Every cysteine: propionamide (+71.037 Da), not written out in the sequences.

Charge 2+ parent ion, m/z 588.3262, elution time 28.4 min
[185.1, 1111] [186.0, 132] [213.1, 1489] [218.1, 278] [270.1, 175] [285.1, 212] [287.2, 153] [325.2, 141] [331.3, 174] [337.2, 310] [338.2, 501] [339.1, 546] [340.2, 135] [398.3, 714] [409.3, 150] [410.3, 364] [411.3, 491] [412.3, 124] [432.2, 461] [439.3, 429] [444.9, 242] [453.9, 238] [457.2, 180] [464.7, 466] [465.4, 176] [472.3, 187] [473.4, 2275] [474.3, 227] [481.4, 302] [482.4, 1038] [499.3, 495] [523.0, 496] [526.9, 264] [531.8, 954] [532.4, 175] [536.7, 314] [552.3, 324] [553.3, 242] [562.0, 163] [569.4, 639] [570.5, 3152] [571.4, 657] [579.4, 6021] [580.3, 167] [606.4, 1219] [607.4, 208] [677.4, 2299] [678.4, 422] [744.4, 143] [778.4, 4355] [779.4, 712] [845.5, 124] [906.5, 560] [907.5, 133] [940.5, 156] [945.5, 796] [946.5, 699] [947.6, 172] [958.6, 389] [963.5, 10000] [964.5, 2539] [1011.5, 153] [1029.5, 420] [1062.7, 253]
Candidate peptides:
1) IVGQTACTIAK (prob. 0.99)
Mods: only the fixed ones | Matched intensity: 83% | Cleavages seen: 10 of 10 | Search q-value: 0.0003 | Order not fixed by the main ion series: none
Fragment assignments: {"a2": 185.1, "b2": 213.1, "y2": 218.1, "y3": 331.3, "b4": 398.3, "y4": 432.2, "y8++": 453.9, "y9-H2O++": 473.4, "b5-H2O": 481.4, "y9++ or b5-NH3": 482.4, "b5": 499.3, "y10++": 531.8, "b6-H2O": 552.3, "b6": 570.5, "b6 isotope": 571.4, "prec-H2O++": 579.4, "y5": 606.4, "y5 isotope": 607.4, "y6": 677.4, "y6 isotope": 678.4, "b7": 744.4, "y7": 778.4, "y7 isotope": 779.4, "b8": 845.5, "y8": 906.5, "y8 isotope": 907.5, "y9-H2O": 945.5, "b9": 958.6, "y9": 963.5, "y9 isotope": 964.5, "b10": 1029.5, "y10": 1062.7}

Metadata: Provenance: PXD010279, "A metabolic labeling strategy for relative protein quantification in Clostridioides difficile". Sample species: Clostridioides difficile 630. The sample: strain: 630Δerm; material: cells; extract: cytosolic protein fraction; medium: brain heart infusion (BHI) complex medium; time: late exponential phase; internal standard: 15N-labelled cells grown on 15N-CDCM. Digestion of the proteins employed trypsin. How were the spectra acquired? On LTQ Orbitrap Velos, using CID. Fragment m/z values are accurate only to about 0.5.